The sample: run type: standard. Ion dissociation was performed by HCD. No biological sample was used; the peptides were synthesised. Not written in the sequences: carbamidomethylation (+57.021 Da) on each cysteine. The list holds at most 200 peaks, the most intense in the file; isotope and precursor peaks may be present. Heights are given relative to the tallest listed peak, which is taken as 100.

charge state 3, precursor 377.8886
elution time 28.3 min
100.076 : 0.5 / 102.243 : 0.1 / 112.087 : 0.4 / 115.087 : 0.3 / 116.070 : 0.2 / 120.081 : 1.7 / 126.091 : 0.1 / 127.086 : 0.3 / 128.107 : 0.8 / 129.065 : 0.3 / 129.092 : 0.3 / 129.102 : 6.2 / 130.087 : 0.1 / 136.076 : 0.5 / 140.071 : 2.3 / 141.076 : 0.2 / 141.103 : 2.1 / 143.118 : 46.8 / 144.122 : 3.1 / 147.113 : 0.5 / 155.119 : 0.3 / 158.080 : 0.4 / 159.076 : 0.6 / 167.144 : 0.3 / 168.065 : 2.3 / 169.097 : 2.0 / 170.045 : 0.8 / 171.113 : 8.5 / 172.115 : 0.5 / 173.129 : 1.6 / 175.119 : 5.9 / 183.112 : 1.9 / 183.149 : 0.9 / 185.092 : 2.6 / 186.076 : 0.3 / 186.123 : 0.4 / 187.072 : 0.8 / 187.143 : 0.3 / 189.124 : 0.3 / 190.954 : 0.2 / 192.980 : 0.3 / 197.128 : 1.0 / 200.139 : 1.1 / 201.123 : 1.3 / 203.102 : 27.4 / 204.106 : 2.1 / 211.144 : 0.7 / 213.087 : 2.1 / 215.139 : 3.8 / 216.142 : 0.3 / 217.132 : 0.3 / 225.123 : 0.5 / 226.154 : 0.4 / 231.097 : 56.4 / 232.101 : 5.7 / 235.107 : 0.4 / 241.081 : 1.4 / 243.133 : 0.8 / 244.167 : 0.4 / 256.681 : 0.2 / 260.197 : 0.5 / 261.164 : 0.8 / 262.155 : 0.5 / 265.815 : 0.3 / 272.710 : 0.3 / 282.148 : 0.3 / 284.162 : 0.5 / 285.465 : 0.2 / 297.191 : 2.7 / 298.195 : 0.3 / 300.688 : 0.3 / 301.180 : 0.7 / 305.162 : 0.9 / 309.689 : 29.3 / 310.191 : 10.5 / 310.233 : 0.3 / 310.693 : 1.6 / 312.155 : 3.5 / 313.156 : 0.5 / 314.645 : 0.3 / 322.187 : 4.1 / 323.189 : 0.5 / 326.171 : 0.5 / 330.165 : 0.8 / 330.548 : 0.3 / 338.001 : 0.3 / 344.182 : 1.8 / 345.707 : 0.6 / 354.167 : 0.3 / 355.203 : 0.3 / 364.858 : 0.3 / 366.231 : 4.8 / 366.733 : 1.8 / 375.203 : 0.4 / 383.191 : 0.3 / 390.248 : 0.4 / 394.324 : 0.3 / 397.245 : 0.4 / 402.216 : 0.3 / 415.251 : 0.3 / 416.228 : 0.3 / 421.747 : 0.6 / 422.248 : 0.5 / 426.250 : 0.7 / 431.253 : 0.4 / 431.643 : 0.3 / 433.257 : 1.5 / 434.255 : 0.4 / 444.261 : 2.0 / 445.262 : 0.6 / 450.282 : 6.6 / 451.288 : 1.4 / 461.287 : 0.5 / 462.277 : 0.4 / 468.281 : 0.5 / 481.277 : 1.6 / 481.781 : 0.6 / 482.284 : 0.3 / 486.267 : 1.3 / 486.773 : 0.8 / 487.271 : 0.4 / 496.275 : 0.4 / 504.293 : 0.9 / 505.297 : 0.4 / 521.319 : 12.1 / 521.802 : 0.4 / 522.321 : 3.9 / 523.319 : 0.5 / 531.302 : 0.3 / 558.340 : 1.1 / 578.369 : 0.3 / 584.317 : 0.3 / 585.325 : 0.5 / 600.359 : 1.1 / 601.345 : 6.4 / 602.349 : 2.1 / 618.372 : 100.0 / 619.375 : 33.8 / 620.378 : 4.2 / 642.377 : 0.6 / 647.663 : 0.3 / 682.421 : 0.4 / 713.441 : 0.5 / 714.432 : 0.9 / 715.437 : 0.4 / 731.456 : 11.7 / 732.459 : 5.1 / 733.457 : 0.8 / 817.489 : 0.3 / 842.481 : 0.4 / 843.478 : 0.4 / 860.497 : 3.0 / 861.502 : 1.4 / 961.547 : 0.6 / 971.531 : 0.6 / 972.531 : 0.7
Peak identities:
175.119 → y1 +R
322.187 → y2 +F
450.282 → y3 +K
521.319 → y4 +A
261.164 → y4(2+)
618.372 → y5 +P
309.689 → y5(2+)
731.456 → y6 +I
366.231 → y6(2+)
860.497 → y7 +E
961.547 → y8 +T
481.277 → y8(2+)
171.113 → b2 +AV
305.162 → y2-NH3
433.257 → y3-NH3
217.132 → y3-NH3(2+)
504.293 → y4-NH3
601.345 → y5-NH3
301.180 → y5-NH3(2+)
714.432 → y6-NH3
842.481 → y7-H2O
843.478 → y7-NH3
421.747 → y7-H2O(2+)
521.802 → y9-H2O(2+)
383.191 → b4-H2O
496.275 → b5-H2O
143.118 → a2
244.167 → a3
141.103 → PA-CO internal
169.097 → PA internal
173.129 → VT-CO internal
183.112 → VT-H2O internal
183.149 → IP-CO internal
200.139 → AK internal
201.123 → VT internal
203.102 → TE-CO internal
211.144 → IP internal
213.087 → TE-H2O internal
215.139 → EI-CO internal
225.123 → EI-H2O internal
231.097 → TE internal
243.133 → EI internal
297.191 → PAK internal
312.155 → VTE-H2O internal
326.171 → TEI-H2O internal
330.165 → VTE internal
344.182 → TEI internal
444.261 → PAKF internal
112.087 → imm R-NH3
120.081 → imm F
144.122 → a2+i
172.115 → b2+i
204.106 → TE-CO internal+i
216.142 → EI-CO internal+i
232.101 → TE internal+i
298.195 → PAK internal+i
310.191 → y5(2+)+i
310.693 → y5(2+)+2i
313.156 → VTE-H2O internal+i
323.189 → y2+i
366.733 → y6(2+)+i
422.248 → y7-H2O(2+)+i
445.262 → PAKF internal+i
451.288 → y3+i
481.781 → y8(2+)+i
482.284 → y8(2+)+2i
505.297 → y4-NH3+i
522.321 → y4+i
602.349 → y5-NH3+i
619.375 → y5+i
620.378 → y5+2i
715.437 → y6-NH3+i
732.459 → y6+i
733.457 → y6+2i
861.502 → y7+i
Likeliest peptide: AVTEIPAKFR, probability 99%
Mods: none
Chemical formula: C52H86N14O14
Mass error: -0.7 ppm
Explained intensity: 91%
Precursor neutral mass: 1130.644 Da